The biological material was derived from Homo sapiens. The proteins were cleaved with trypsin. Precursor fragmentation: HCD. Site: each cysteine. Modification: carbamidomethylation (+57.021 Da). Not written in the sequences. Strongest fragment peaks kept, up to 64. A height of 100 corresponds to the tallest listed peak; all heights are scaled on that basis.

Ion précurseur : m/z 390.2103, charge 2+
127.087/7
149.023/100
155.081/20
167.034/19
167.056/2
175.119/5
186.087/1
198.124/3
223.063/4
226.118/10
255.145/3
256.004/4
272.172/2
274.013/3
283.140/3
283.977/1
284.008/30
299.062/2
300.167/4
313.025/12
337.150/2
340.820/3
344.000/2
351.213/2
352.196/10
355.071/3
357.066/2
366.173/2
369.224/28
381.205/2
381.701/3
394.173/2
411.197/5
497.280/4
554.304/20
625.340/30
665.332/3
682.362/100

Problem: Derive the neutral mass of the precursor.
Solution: 778.406 Da; that is (m/z − 1.00728) times 2.

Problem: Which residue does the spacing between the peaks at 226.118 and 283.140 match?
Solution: Between the peaks lies a gap of 57.022, matching glycine (G), for which the residue mass is 57.021.

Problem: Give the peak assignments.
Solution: y1 = 175.119 | y2 = 272.172 | y3 = 369.224 | y4 = 497.280 | y5 = 554.304 | y6 = 625.340 | y7 = 682.362 | b2 = 155.081 | b3 = 226.118 | b4 = 283.140 | b5 = 411.197 | y2-17 = 255.145 | y3-18 = 351.213 | y3-17 = 352.196 | y7-17 = 665.332 | b5-17 = 394.173 | a2 = 127.087 | a3 = 198.124 | precursor-18(2+) = 381.205 | precursor-17(2+) = 381.701 | GQ internal = 186.087

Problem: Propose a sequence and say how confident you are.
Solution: {"PGAGQPPR": "confident"}

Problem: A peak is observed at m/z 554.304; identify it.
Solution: It is y5 at m/z 554.304: the last 5 residues (GQPPR), charge 1+.

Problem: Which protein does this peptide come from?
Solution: Small muscular protein (SMPX, Q9UHP9), residues 27 to 34.

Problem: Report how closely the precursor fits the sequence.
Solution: The m/z should be 390.2116 in theory, so the error is -3.3 ppm.